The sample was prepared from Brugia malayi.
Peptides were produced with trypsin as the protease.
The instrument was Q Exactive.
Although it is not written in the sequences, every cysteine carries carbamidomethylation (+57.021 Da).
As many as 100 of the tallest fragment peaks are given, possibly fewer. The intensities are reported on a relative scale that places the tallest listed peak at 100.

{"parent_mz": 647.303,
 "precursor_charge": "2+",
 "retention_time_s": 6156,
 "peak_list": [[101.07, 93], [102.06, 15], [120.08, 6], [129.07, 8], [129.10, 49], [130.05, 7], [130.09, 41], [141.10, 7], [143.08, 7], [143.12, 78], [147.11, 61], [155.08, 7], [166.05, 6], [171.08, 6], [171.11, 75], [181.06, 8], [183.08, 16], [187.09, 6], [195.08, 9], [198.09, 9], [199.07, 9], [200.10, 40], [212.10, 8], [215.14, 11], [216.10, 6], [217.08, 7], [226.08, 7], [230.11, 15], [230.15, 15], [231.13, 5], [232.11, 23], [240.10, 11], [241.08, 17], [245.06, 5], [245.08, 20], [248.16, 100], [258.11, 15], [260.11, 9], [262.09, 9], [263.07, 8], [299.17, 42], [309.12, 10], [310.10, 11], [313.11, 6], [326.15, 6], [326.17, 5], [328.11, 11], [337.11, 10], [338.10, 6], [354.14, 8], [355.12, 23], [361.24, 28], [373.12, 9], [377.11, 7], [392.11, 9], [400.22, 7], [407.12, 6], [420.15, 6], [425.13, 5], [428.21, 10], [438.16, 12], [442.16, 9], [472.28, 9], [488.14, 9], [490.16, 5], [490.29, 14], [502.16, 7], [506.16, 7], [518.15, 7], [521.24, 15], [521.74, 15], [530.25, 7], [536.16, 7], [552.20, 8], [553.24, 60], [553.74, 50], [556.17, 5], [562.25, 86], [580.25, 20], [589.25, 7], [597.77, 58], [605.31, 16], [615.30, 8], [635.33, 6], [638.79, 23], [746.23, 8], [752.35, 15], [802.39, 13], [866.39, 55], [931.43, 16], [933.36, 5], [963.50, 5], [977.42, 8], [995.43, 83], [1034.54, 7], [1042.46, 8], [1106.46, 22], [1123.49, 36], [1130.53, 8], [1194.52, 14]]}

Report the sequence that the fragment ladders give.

In neutral form, the 2+ precursor at m/z 647.303 has a mass of 1292.591 Da.

The y series is read from the C-terminus and starts from water plus a proton (19.018):
y1 147.11: +128.09 = K
y2 248.16: +101.05 = T
y3 361.24: +113.08 = L/I
y4 490.29: +129.05 = E
y5 605.31: +115.02 = D
y6 752.35: +147.04 = M(+15.99)
y7 866.39: +114.04 = N
y8 995.43: +129.04 = E
y9 1123.49: +128.06 = Q
y10 1194.52: +71.03 = A
Whole peptide (MH+) minus the last y ion: 99.08 = V

b series, N-terminal end first, starting from the mass of a proton (1.007):
b2 171.11: +170.10 = a gap that may be A + V, or G + L/I (this step gives no order)
b3 299.17: +128.06 = Q
b4 428.21: +129.04 = E
b ion 933.36: +505.15 = an unread stretch
The whole peptide (MH+ - H2O) lies 342.23 above the last b ion, matching an unread stretch

Match = VAQENM(ox)DEITK, mass (calc.) = 1292.592 Da. The ladders do not distinguish L from I.

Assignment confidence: very high
Explained peaks:
m/z 248.16: y2+
m/z 101.07: imm(Q)
m/z 562.25: y9++
m/z 995.43: y8+
m/z 143.12: a2+
m/z 171.11: b2+
m/z 147.11: y1+
m/z 553.24: y9-H2O++
m/z 597.77: y10++
m/z 866.39: y7+
m/z 553.74: y9-NH3++
m/z 129.10: y1-H2O+
m/z 299.17: b3+
m/z 130.09: y1-NH3+
m/z 200.10: internal AQ
m/z 1123.49: y9+
m/z 361.24: y3+
m/z 638.79: prec-NH3++
m/z 1106.46: y9-NH3+
m/z 245.08: internal DE
m/z 605.31: y5+
m/z 931.43: y8-CH4SO+
m/z 230.11: internal QE-CO
m/z 752.35: y6+
m/z 230.15: y2-H2O+
m/z 258.11: internal QE
m/z 102.06: imm(E)
m/z 490.29: y4+
m/z 1194.52: y10+
m/z 802.39: y7-CH4SO+
m/z 240.10: internal QE-H2O
m/z 215.14: internal IT
m/z 428.21: b4+
m/z 472.28: y4-H2O+
m/z 262.09: internal NM(ox)
m/z 392.11: internal M(ox)DE
m/z 615.30: prec-CH4SO++
m/z 263.07: internal M(ox)D
m/z 977.42: y8-H2O+
m/z 1130.53: y10-CH4SO+
m/z 377.11: internal NM(ox)D
m/z 530.25: y9-CH4SO++
m/z 217.08: internal DE-CO
m/z 589.25: y10-NH3++
m/z 506.16: internal ENM(ox)D
m/z 400.22: a4+
m/z 933.36: b8+
m/z 231.13: y2-NH3+